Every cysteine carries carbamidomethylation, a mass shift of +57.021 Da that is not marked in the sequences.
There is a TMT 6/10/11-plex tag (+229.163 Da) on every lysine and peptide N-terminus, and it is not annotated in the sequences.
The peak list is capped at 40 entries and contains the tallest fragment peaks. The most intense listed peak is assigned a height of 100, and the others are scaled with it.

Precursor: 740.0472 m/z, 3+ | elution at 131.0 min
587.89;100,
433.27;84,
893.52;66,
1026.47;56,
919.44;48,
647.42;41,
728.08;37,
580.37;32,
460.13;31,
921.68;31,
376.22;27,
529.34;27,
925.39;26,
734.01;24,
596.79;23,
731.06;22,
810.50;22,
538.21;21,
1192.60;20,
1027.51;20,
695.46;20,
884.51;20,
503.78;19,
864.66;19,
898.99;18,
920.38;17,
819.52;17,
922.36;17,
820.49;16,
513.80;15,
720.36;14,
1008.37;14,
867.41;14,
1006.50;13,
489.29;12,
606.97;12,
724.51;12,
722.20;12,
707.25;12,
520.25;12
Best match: DSQFLVSSVTDDDFGK
ID confidence: 99%
Monoisotopic mass: 2217.1207 Da
Share of listed intensity explained: 74%
Bonds covered: 10 of 15
From protein: NF-X1-type zinc finger protein NFXL1 (NFXL1, Q6ZNB6)
Protein positions: 194-209
Residues the ladder does not order: D1-F4, L5-V6, S8-V9
Identified fragments:
587.89;100 = b9-18^2+,
433.27;84 = y2,
893.52;66 = b14^2+,
1026.47;56 = y7,
919.44;48 = b6,
647.42;41 = b10^2+,
728.08;37 = n/a,
580.37;32 = y3,
460.13;31 = n/a,
921.68;31 = b15^2+,
376.22;27 = y1,
529.34;27 = n/a,
925.39;26 = y6,
734.01;24 = precursor-18^3+,
596.79;23 = b9^2+,
731.06;22 = n/a,
810.50;22 = y5,
538.21;21 = b8-18^2+,
1192.60;20 = b9,
1027.51;20 = y7 13C,
695.46;20 = y4,
884.51;20 = b14-18^2+,
503.78;19 = b7^2+,
864.66;19 = n/a,
898.99;18 = n/a,
920.38;17 = b6 13C,
819.52;17 = n/a,
922.36;17 = n/a,
820.49;16 = n/a,
513.80;15 = y7^2+,
720.36;14 = n/a,
1008.37;14 = y7-18,
867.41;14 = n/a,
1006.50;13 = b7,
489.29;12 = n/a,
606.97;12 = y9^2+,
724.51;12 = n/a,
722.20;12 = n/a,
707.25;12 = b4,
520.25;12 = n/a

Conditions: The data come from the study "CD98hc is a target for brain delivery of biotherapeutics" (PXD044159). Material from Homo sapiens was analysed. Digestion enzyme: trypsin. MS/MS on Orbitrap Fusion, fragmentation by CID. Low-resolution MS/MS; allow 0.5 m/z on fragment masses.